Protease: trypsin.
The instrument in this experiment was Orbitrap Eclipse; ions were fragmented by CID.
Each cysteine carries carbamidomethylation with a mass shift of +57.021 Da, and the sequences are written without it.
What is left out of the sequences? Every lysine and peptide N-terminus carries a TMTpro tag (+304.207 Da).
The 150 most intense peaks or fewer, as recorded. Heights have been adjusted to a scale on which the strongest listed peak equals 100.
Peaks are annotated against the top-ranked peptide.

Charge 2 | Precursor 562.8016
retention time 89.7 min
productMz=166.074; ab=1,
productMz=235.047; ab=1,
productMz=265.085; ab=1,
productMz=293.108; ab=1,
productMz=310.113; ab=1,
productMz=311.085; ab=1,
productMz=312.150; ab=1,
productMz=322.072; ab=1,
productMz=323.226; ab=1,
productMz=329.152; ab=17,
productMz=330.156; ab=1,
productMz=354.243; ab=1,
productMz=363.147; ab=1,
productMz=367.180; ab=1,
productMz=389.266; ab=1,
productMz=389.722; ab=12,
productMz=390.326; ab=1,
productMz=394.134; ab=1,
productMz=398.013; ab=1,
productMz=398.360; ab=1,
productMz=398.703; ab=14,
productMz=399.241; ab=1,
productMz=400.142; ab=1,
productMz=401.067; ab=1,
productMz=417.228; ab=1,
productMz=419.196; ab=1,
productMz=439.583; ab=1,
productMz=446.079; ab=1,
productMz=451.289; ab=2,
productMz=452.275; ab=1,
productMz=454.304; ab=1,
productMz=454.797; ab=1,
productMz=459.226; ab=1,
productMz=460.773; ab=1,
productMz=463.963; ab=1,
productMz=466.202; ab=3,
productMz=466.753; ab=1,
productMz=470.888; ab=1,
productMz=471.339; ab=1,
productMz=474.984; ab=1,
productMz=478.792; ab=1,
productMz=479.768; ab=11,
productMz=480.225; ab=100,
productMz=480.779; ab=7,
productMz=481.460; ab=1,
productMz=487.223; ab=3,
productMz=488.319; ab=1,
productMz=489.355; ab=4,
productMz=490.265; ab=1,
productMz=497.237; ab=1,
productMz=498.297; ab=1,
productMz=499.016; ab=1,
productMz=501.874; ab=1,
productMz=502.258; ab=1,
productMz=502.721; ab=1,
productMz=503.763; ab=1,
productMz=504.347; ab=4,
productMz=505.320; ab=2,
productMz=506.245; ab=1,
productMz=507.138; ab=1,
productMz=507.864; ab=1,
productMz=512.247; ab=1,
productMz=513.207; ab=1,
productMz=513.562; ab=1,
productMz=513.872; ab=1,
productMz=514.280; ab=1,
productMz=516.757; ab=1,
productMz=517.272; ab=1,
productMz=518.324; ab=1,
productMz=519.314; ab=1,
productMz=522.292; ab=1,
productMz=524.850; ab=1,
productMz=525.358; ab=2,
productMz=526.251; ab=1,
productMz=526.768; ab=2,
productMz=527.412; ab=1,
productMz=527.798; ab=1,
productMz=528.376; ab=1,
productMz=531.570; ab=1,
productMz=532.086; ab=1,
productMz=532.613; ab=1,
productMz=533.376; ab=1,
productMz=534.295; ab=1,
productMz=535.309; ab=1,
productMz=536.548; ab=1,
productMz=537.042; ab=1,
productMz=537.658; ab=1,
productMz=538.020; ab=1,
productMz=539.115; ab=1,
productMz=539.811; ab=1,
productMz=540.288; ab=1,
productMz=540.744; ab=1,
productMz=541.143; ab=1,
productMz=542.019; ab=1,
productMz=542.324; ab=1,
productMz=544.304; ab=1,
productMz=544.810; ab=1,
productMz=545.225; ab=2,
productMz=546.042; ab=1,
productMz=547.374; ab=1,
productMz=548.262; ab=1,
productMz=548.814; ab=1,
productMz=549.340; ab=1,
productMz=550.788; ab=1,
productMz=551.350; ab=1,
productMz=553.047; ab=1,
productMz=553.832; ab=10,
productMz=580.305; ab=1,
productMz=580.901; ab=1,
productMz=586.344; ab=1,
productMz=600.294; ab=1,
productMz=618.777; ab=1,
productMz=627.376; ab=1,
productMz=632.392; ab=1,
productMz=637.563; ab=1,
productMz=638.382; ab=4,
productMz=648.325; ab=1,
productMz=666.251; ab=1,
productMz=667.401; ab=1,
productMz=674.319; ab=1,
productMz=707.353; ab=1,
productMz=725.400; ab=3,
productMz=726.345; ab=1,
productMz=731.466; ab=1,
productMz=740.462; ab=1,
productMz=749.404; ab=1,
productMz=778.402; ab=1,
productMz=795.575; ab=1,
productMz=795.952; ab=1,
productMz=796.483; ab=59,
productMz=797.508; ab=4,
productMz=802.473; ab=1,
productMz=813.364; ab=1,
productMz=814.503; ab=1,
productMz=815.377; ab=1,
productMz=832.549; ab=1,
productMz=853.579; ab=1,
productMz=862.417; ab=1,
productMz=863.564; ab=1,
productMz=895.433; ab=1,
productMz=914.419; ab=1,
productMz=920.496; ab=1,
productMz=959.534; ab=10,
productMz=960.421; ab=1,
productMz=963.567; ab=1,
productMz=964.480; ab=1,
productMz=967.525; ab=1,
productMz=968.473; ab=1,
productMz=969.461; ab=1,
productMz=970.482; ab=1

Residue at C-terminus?
F (phenylalanine).

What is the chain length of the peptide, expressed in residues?
7 residues in total.

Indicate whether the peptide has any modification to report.
None to report.

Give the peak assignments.
mz,ion
329.152,y2 +YF
487.223,y4 +SA
600.294,y5 +I
638.382,b3 +GYI
725.400,b4 +S
796.483,b5 +A
959.534,b6 +Y
330.156,y2 isotope

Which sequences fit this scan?
GYISAYF
Match probability: 0.98

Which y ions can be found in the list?
y2, y4 and y5.

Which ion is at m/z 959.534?
Assignment for m/z 959.534: b6, i.e. the first 6 residues (GYISAY), charge 1+.

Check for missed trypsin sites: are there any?
None were missed.

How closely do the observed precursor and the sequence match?
We calculate m/z 562.8010, so the error is +1.1 ppm.